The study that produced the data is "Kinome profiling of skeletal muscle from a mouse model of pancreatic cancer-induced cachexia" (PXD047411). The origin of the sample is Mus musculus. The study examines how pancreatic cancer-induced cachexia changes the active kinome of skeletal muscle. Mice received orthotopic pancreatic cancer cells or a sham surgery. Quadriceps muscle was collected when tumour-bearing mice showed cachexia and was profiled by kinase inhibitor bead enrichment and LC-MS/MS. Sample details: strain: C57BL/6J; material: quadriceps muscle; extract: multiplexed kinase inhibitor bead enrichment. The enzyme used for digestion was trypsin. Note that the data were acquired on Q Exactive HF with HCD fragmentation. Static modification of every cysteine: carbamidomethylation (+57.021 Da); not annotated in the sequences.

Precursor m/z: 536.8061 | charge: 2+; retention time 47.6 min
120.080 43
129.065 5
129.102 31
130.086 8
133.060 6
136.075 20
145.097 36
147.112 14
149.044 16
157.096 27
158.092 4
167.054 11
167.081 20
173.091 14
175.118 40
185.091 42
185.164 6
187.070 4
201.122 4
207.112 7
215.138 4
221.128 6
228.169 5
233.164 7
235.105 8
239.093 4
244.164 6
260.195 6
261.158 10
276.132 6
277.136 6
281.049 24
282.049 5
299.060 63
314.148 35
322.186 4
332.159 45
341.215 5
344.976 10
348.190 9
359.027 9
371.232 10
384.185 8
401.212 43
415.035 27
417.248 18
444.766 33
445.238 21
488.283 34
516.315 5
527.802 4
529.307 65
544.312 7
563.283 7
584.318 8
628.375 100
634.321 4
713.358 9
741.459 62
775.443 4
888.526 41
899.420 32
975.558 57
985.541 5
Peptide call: PSFLVKPER (0.99)
PTMs: none
Monoisotopic mass: 1071.6077 Da
Explained intensity: 65%
Bonds covered: 7 of 8
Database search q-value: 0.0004
Residues the ladder does not order: P7-E8
Identified fragments:
628.38,y5
529.31,y4
741.46,y6
975.56,y8
332.16,b3
401.21,y3
120.08,imm. F
185.09,b2
888.53,y7
175.12,y1
314.15,b3-18
488.28,y8^2
444.77,y7^2
157.10,a2
445.24,b4
167.08,b2-18
417.25,a4
261.16,internal-FL
371.23,y6^2
348.19,internal-SFL
384.19,y3-17
235.11,internal-SF
233.16,internal-FL-28
207.11,internal-SF-28
544.31,b5
228.17,internal-VK
516.32,a5
527.80,parent-18^2
158.09,y1-17